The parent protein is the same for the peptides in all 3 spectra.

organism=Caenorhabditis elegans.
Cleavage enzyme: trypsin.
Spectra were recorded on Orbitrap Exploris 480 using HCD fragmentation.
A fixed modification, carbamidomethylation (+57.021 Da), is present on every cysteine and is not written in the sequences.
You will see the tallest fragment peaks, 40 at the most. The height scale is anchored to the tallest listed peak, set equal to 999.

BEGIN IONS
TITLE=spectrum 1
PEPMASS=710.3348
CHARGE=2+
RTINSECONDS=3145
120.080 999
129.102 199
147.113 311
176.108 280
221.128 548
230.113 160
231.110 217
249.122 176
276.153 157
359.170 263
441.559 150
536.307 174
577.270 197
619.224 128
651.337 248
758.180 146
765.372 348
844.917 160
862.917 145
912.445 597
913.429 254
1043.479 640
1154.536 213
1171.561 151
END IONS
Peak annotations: 120.080 [immonium F], 129.102 [y1-H2O], 147.113 [y1], 221.128 [a2], 230.113 [int(TQ)], 231.110 [b2-H2O], 249.122 [b2], 276.153 [y2], 359.170 [b3-H2O], 536.307 [y4], 577.270 [y9-H2O 2+], 651.337 [y5], 765.372 [y6], 912.445 [y7], 1043.479 [y8], 1154.536 [y9-NH3], 1171.561 [y9]
Ranked matches:
  FTQMFNDFLEK (confident, 99%)

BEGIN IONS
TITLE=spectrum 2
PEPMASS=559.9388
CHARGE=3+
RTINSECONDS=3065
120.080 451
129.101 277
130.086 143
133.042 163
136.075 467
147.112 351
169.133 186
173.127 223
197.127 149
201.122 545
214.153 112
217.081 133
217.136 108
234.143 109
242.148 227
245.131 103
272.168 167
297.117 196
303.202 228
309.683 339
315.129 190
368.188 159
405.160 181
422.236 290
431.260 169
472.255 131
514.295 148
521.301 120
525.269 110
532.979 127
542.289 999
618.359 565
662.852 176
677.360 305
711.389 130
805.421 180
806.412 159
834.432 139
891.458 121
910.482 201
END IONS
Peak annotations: 120.080 [immonium F], 129.101 [y1-H2O], 130.086 [y1-NH3], 133.042 [immonium C(cam)], 136.075 [immonium Y], 147.112 [y1], 217.136 [a2], 245.131 [b2], 309.683 [y5 2+], 405.160 [b3], 422.236 [y3], 472.255 [int(PVFQ)], 521.301 [y4], 618.359 [y5], 834.432 [y7]
Ranked matches:
  MLCYYLSEPVFQK (confident, 99%)

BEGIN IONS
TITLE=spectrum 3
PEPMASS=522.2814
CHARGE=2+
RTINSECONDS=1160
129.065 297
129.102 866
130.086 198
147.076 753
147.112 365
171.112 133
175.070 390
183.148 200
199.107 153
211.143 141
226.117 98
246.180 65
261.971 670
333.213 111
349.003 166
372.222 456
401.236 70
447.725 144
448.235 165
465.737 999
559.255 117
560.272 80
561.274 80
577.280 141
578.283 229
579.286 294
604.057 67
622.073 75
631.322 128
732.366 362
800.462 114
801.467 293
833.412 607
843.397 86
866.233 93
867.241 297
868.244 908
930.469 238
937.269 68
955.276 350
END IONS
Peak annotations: 129.102 [y1-H2O], 130.086 [y1-NH3], 147.112 [y1], 183.148 [a2], 211.143 [b2], 372.222 [y3], 465.737 [y8 2+], 559.255 [int(PTTMQ)], 631.322 [y5], 732.366 [y6], 833.412 [y7], 930.469 [y8]
Ranked matches:
  LPTTMQPQK (confident, 99%)

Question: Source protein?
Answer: Puromycin-sensitive aminopeptidase (pam-1, Q4TT88).

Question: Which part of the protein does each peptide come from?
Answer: LPTTMQPQK (159-167), MLCYYLSEPVFQK (472-484), FTQMFNDFLEK (751-761).

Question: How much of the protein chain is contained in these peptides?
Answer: Sequence coverage is 3% (33 of 948 residues).